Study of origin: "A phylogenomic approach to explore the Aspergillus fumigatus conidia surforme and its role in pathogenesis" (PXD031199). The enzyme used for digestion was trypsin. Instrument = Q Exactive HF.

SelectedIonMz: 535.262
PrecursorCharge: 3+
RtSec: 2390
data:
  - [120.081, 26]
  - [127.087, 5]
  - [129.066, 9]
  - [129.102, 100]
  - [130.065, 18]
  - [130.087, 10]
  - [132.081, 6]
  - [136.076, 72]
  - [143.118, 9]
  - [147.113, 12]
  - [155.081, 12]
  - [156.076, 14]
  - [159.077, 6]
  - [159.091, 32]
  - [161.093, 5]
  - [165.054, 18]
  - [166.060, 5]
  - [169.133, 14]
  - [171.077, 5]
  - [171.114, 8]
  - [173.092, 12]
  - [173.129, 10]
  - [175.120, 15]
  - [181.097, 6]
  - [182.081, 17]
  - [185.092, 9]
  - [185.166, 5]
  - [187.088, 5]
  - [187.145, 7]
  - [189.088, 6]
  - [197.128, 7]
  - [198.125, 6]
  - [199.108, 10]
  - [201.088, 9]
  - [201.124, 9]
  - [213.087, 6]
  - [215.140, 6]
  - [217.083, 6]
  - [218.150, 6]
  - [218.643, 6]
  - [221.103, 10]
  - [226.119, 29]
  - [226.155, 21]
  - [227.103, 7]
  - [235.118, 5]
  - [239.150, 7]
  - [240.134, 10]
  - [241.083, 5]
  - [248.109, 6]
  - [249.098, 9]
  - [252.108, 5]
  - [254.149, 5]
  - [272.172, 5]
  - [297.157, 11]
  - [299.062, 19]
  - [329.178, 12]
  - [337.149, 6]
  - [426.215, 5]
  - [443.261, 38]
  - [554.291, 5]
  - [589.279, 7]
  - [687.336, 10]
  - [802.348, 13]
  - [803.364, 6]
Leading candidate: QKWYPVDDEPQAK
ID confidence: 90%
Elemental formula: C73H106N18O23 | Calculated mass: 1602.7678 Da | Matched intensity: 46% | Cleavages seen: 4 of 12 | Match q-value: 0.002 | Observed mass: 1602.764 Da | Specificity: one end was not made by the enzyme | Residues the ladder does not order: Q1-D7, D8-E9, P10-Q11
Fragment annotation:
129.102 → y1-H2O
136.076 → imm Y
443.261 → y4
159.091 → imm W
120.081 → b2-H2O 2+
329.178 → y3-NH3
147.113 → y1
297.157 → internal-PQA
130.087 → y1-NH3
687.336 → y6
240.134 → b2-NH3
201.124 → y2-NH3
589.279 → b4-NH3
239.150 → b2-H2O
218.150 → y2
554.291 → y5-H2O
426.215 → b3-NH3